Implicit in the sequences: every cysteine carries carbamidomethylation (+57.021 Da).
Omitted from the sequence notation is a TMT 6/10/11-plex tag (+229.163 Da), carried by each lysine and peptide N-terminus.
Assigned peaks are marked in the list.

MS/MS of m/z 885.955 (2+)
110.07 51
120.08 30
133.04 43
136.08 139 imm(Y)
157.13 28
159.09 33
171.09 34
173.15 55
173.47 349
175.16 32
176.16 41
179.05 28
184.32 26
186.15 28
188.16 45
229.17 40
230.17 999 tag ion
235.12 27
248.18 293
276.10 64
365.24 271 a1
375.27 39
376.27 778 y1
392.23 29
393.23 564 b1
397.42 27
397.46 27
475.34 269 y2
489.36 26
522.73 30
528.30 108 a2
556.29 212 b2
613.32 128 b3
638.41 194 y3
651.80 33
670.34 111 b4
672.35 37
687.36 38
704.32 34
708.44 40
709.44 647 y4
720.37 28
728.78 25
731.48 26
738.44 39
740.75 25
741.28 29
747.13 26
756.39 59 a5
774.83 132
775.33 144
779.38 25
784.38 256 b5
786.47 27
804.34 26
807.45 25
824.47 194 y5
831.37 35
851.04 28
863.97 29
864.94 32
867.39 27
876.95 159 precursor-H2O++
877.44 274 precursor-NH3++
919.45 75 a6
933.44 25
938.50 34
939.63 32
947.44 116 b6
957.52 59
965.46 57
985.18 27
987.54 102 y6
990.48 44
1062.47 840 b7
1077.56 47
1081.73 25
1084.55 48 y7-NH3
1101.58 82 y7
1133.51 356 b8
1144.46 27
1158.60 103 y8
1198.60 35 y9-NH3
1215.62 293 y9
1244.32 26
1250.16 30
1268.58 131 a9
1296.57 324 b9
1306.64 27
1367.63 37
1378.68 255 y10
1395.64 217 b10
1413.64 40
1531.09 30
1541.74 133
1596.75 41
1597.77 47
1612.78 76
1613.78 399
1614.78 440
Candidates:
#1 YYGGNYDAYVK	0.99
Modifications: only the fixed ones; Molecular formula: C78[13C]8H121N15[15N]2O23; Calculated mass: 1769.9030 Da; Backbone bonds with an ion: 10 of 10; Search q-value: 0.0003; Source protein: Putative ABC transporter protein (CTHT_0068740, G0SH54); Protein positions: 314-324; Stretches of unproven order: none

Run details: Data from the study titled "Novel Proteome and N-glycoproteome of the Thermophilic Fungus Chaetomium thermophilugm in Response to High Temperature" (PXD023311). The sample is from Thermochaetoides thermophila. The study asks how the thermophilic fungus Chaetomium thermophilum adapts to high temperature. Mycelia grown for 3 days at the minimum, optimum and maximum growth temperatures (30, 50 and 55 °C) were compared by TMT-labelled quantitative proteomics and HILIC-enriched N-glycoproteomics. Experimental condition: strain: CGMCC 3.17990; material: mycelium; medium: CCM medium; time: 3 days growth; temperature: 30, 50 and 55 °C mixed in one TMT set; fraction: 6. Digestion: trypsin. Instrument: Q Exactive Plus, HCD.